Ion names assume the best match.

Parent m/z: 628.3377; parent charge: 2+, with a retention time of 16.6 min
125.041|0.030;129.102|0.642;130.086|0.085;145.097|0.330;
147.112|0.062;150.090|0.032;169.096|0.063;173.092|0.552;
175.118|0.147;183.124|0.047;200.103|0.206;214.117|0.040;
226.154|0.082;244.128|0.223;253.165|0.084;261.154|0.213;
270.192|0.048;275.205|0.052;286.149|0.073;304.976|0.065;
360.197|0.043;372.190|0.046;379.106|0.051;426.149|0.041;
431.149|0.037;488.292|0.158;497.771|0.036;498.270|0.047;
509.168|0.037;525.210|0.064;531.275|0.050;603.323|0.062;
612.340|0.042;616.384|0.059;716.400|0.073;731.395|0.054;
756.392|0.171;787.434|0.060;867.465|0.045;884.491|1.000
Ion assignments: 147.112 -> y1+ +K; 488.292 -> y4+ +ANR; 603.323 -> y5+ +D; 716.400 -> y6+ +L; 787.434 -> y7+ +A; 884.491 -> y8+ +P; 173.092 -> b2+ +TA; 244.128 -> b3+ +A; 372.190 -> b4+ +Q; 129.102 -> y1-H2O+; 130.086 -> y1-NH3+; 867.465 -> y8-NH3+; 497.771 -> y9-H2O++; 498.270 -> y9-NH3++; 145.097 -> a2+; 169.096 -> PA internal; 200.103 -> AQ internal
Plausible peptides:
1. TAAQPALDANRK (prob. 0.99)
Modified residues: none; Molecular formula: C52H90N18O18; Theoretical neutral mass: 1254.6680 Da; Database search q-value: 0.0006; Species: Mus musculus; Neutral mass: 1254.661 Da; Residues the ladder does not order: T1-A2, A9-R11

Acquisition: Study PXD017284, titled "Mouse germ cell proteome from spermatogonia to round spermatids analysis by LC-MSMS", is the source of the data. The material is from Mus musculus. The sample: material: male germ cells; fraction: fraction 2. enzyme=trypsin. Spectra were acquired by HCD fragmentation; the instrument was Q Exactive HF.